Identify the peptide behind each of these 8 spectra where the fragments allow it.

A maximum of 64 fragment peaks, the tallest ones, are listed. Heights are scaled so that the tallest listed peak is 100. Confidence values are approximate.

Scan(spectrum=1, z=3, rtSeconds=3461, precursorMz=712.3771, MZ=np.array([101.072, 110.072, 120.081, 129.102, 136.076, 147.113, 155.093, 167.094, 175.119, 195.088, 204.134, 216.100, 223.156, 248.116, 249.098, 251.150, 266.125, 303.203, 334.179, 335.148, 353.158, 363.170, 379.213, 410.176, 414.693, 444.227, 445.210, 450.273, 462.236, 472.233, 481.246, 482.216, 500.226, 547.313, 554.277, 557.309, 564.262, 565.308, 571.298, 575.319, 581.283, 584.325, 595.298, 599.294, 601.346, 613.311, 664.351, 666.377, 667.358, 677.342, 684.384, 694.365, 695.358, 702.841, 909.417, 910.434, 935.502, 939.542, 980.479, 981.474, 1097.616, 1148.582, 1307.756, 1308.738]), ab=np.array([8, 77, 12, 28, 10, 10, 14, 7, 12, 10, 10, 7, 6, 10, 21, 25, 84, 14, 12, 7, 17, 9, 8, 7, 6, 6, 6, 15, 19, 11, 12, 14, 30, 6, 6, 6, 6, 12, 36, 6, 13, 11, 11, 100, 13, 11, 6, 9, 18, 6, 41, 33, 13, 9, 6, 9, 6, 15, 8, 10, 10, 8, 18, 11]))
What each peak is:
y1 +R 175.119
y10 939.542
y12 +SA 1097.616
y14 +PI 1307.756
y19++ 935.502
b2 +HG 195.088
b3 +A 266.125
b8++ 414.693
b3-H2O 248.116
b11-H2O++ 554.277
b14-NH3++ 702.841
a2 167.094
imm. Q 101.072
imm. H 110.072
Plausible peptides: {"HGAPSPSH(+57.02)PISAPQAAAAAALR": "35%", "none of these": "65%"}

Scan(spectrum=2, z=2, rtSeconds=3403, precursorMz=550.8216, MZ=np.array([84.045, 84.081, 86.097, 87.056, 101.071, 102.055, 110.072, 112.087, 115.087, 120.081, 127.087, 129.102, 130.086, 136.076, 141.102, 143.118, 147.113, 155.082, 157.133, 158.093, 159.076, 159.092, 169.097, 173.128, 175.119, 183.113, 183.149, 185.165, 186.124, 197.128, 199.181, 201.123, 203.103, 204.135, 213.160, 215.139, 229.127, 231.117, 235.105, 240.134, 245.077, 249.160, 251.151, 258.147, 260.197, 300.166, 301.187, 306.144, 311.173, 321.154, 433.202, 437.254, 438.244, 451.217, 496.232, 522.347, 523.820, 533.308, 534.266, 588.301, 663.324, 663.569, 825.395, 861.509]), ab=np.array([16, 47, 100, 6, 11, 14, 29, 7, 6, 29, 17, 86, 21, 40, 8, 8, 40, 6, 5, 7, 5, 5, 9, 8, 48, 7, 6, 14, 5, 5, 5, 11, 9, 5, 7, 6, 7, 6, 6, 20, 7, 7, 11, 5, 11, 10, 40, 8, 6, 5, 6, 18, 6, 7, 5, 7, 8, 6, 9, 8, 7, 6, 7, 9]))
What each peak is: -
Plausible peptides: none found

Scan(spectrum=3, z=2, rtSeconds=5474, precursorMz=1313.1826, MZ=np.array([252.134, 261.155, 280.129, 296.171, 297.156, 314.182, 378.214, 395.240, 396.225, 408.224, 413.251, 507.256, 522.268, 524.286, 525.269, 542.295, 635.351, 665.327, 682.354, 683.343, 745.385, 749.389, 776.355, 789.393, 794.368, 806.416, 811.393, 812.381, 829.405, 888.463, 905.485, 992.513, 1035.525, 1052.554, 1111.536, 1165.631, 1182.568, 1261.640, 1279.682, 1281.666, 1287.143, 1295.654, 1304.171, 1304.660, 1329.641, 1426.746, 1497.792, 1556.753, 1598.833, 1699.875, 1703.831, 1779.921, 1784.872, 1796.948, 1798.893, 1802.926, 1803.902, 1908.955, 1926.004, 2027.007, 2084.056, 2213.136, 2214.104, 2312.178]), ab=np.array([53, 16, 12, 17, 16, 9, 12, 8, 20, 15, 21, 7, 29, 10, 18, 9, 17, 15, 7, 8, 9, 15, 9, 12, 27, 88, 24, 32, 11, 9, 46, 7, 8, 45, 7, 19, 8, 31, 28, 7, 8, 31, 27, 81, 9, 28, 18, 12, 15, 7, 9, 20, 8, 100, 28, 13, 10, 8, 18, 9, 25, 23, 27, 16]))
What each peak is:
y2 +NK 261.155
y3 +F 408.224
y4 +N 522.268
y5 +L 635.351
y6 +N 749.389
y7 +G 806.416
y8 +V 905.485
y9 +F 1052.554
y10 +L 1165.631
y11 +N 1279.682
y12 +F 1426.746
y13 +A 1497.792
y14 +T 1598.833
y15 +T 1699.875
y16 +P 1796.948
y18 +TE 2027.007
y19 +G 2084.056
y21 +VE 2312.178
b2 +QK(+57.02) 314.182
b3 +V 413.251
b4 +E 542.295
b7 +GTE 829.405
y7-NH3 789.393
y8-NH3 888.463
y9-NH3 1035.525
y16-NH3 1779.921
y17-NH3 1908.955
b2-H2O 296.171
b2-NH3 297.156
b3-H2O 395.240
b3-NH3 396.225
b4-H2O 524.286
b4-NH3 525.269
b6-H2O 682.354
b6-NH3 683.343
b7-H2O 811.393
b7-NH3 812.381
b10-NH3 1111.536
b11-NH3 1182.568
b12-NH3 1329.641
b12-NH3++ 665.327
b14-NH3 1556.753
b15-NH3 1703.831
precursor-H2O++ 1304.171
precursor-NH3++ 1304.660
Plausible peptides: {"QK(+57.02)VEGTEPTTAFNLFVGNLNFNK": "35%", "none of these": "65%"}

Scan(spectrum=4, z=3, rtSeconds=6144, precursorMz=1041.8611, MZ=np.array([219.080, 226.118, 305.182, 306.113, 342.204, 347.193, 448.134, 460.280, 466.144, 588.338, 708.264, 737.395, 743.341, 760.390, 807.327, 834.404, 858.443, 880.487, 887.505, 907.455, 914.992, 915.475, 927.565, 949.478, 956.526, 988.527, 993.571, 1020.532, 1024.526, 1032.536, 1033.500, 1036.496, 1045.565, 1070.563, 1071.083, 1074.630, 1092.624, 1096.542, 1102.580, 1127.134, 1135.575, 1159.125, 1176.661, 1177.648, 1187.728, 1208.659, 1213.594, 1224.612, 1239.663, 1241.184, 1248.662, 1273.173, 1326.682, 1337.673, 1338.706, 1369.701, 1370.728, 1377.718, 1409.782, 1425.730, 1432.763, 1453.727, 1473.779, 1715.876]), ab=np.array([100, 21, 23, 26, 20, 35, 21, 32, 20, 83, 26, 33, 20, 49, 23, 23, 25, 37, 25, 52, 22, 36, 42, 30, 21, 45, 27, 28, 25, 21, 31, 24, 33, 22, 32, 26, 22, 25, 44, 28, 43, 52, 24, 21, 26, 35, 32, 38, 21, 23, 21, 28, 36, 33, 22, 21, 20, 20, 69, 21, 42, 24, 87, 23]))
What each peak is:
y3 +AEK 347.193
y4 +L 460.280
y8 880.487
y9 +L 993.571
y10 +V 1092.624
y11 +M(+15.99) 1239.663
y13 +PH 1473.779
y13++ 737.395
y15 +NQ 1715.876
y15++ 858.443
y16++ +L 914.992
y17++ +F 988.527
y19++ +DL 1102.580
y20++ +L 1159.125
y21++ +V 1208.659
y22++ +E 1273.173
b2 +M(+15.99)A 219.080
b3 +S 306.113
b4 +C(+57.02) 466.144
b6 +LE 708.264
b7 +V 807.327
y10-H2O 1074.630
y13-CH4SO 1409.782
y17-CH4SO++ 956.526
y21-CH4SO++ 1176.661
y22-CH4SO++ 1241.184
b4-H2O 448.134
b7-CH4SO 743.341
precursor-CH4SO+++ 1020.532
int. LEV 342.204
Plausible peptides: {"M(+15.99)ASC(+57.02)LEVLDLFLNQPHM(+15.99)VLSSFVLAEK": "75%", "none of these": "25%"}

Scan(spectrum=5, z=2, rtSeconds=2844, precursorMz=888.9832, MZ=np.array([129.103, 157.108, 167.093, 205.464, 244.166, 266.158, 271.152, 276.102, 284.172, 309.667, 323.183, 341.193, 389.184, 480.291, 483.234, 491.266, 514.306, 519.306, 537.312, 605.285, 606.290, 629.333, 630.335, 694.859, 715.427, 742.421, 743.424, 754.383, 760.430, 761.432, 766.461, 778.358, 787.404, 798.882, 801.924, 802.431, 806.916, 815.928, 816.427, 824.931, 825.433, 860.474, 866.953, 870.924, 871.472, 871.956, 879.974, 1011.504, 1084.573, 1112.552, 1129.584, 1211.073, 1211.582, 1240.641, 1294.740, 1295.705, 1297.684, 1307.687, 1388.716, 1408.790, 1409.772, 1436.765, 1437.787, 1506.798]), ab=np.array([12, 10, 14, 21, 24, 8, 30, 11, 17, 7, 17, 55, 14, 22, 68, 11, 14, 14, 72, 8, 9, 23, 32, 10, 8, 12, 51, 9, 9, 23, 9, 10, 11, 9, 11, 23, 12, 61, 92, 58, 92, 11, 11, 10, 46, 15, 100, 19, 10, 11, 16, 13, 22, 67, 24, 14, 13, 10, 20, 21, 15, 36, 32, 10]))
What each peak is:
y2 +H(+57.02)K 341.193
y4 +PV 537.312
y6 +TK 766.461
y10 1294.740
y11 +D 1409.772
y12 +P 1506.798
b2 +RN 271.152
b4 +PD 483.234
b8 1011.504
b9 +T 1112.552
b10 +K 1240.641
b12 +PV 1436.765
b13++ +H(+57.02) 815.928
y1-H2O 129.103
y2-H2O 323.183
y4-H2O 519.306
y13-H2O++ 801.924
b13-H2O++ 806.916
precursor-H2O++ 879.974
b13++ isotope 816.427
Plausible peptides: {"RNPDTQWITKPVH(+57.02)K": "75%", "none of these": "25%"}

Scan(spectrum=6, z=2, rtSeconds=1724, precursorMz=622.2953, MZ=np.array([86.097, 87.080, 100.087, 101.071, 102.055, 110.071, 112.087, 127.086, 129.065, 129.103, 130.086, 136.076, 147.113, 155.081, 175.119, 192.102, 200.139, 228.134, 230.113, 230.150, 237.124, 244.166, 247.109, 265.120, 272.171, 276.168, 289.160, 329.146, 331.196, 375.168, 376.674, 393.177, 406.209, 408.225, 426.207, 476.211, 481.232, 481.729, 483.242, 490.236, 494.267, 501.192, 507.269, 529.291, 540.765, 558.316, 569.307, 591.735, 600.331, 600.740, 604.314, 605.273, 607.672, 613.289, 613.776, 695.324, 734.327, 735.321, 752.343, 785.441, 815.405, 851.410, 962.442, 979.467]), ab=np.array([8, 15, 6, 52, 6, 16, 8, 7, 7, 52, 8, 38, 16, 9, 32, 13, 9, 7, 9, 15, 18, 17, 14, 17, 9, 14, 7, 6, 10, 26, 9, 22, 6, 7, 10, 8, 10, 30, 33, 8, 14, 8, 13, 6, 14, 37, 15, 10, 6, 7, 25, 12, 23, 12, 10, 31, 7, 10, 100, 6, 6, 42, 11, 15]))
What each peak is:
y1 +R 175.119
y2 +N 289.160
y3 +H(+57.02) 483.242
y5 +PD 695.324
y6 +G 752.343
y6++ 376.674
y7 +V 851.410
y7++ 426.207
y8 +Q 979.467
y8++ 490.236
y9++ +T 540.765
b2 +YT 265.120
b3 +Q 393.177
y6-H2O 734.327
y6-NH3 735.321
y8-NH3 962.442
y8-H2O++ 481.232
y8-NH3++ 481.729
b2-H2O 247.109
b3-H2O 375.168
a2 237.124
precursor-H2O++ 613.289
precursor-NH3++ 613.776
int. GP-CO 127.086
int. GP 155.081
int. QV-CO 200.139
int. QV 228.134
int. TQ 230.113
imm. Q 101.071
imm. H 110.071
imm. R-NH3 112.087
imm. Y 136.076
Plausible peptides: {"YTQVGPDH(+57.02)NR": "75%", "none of these": "25%"}

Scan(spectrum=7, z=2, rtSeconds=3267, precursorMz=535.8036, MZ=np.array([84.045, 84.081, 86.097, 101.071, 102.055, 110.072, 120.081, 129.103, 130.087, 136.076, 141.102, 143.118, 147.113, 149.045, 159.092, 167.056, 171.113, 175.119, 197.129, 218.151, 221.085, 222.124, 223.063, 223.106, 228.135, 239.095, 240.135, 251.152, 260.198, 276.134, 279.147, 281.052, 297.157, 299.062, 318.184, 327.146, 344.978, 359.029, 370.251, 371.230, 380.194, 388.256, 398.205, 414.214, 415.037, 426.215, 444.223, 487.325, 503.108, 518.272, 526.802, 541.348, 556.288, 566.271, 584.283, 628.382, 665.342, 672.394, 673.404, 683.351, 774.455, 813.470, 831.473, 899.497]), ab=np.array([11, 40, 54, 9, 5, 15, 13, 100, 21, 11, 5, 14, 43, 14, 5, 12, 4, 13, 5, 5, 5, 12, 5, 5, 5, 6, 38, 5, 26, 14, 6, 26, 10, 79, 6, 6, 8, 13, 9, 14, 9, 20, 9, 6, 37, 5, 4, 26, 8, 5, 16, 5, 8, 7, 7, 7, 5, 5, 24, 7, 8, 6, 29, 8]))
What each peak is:
y1 +K 147.113
y2 +L 260.198
y3 +Q 388.256
y4 +V 487.325
y5 +W 673.404
y6 +T 774.455
y7 +G 831.473
b2 +(-18.01)-EK 240.135
b3 +G 297.157
b4 +T 398.205
b5 +W 584.283
b6 +V 683.351
y1-H2O 129.103
y1-NH3 130.087
y3-NH3 371.230
y7-H2O 813.470
b2-H2O 222.124
b2-NH3 223.106
b3-H2O 279.147
b4-H2O 380.194
b5-H2O 566.271
b6-H2O 665.342
a1 84.045
a5 556.288
precursor-H2O++ 526.802
int. VQ 228.135
int. WVQ 414.214
int. GTWV 444.223
imm. K-NH3 84.081
imm. L/I 86.097
imm. Q 101.071
imm. E 102.055
imm. W 159.092
Plausible peptides: {"(-18.01)-EKGTWVQLK": "75%", "none of these": "25%"}

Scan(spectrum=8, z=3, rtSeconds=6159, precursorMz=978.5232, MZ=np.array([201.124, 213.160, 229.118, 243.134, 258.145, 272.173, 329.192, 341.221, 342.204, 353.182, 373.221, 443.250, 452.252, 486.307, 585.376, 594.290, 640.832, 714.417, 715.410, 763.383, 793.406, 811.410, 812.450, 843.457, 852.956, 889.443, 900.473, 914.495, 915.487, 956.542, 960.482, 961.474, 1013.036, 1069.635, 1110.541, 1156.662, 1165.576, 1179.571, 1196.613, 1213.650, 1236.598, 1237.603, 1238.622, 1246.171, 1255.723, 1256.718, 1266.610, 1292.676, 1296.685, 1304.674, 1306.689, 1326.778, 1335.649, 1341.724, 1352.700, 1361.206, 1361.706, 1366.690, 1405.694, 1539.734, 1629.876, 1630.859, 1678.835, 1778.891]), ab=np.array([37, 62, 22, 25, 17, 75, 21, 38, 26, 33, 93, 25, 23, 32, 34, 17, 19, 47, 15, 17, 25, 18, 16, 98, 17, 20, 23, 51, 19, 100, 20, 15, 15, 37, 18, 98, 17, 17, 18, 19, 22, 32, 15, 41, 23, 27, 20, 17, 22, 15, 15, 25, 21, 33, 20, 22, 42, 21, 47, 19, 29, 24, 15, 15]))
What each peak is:
y2 +PR 272.173
y3 +T 373.221
y4 +I 486.307
y5 +V 585.376
y6 +E 714.417
y7 +E 843.457
y8 +L 956.542
y9 +L 1069.635
y10 +S 1156.662
y11 +V 1255.723
y12 +A 1326.778
y15 +SSE 1629.876
y17++ +TV 915.487
y22++ 1246.171
y23++ +T 1296.685
y24++ +E 1361.206
b2 +VL 213.160
b3 +E 342.204
b4 +T 443.250
b11 1304.674
b15 1678.835
b16++ +V 889.443
y24-NH3++ 1352.700
int. TV 201.124
int. EV 229.118
int. LE 243.134
int. AVS 258.145
y11 isotope 1256.718
y24++ isotope 1361.706
Plausible peptides: {"VLETPQEIH(+57.02)TVSSEAVSLLEEVITPR": "50%", "VLETPQE(+57.02)IHTVSSEAVSLLEEVITPR": "20%", "none of these": "30%"}
These differ only in where the modification sits.

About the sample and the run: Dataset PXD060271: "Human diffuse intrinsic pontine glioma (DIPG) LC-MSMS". The sample under study is from Homo sapiens. Enzyme: trypsin. Data were collected with HCD fragmentation on Q Exactive HF.